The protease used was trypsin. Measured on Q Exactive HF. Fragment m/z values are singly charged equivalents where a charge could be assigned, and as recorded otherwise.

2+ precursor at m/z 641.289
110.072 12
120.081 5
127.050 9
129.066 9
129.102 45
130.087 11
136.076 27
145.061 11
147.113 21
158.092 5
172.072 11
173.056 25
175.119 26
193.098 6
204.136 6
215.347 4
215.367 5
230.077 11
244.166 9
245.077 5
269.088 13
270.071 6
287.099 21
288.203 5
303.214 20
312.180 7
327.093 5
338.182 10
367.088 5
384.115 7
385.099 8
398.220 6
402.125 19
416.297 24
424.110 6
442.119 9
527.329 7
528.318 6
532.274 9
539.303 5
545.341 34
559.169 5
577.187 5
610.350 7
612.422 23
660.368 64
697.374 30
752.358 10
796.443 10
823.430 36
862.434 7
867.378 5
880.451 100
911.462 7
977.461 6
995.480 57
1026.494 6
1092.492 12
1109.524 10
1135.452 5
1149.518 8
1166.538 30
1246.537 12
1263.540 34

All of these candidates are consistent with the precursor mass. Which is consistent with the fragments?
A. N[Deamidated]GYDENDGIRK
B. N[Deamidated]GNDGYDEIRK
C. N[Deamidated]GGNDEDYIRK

B, N[Deamidated]GNDGYDEIRK. Match counts for b and y ions: 7 for A, 13 for B and 9 for C.

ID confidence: very high
Annotation: 147.113 (y1); 303.214 (y2); 416.297 (y3); 545.341 (y4); 660.368 (y5); 823.430 (y6); 880.451 (y7); 995.480 (y8); 1109.524 (y9); 1166.538 (y10); 173.056 (b2); 287.099 (b3); 402.125 (b4); 129.102 (y1-H2O); 130.087 (y1-NH3); 527.329 (y4-H2O); 528.318 (y4-NH3); 862.434 (y7-H2O); 977.461 (y8-H2O); 1092.492 (y9-NH3); 1149.518 (y10-NH3); 269.088 (b3-H2O); 270.071 (b3-NH3); 384.115 (b4-H2O); 385.099 (b4-NH3); 442.119 (b5-NH3); 145.061 (a2); 172.072 (internal GN); 230.077 (internal ND); 245.077 (internal DE); 136.076 (imm(Y))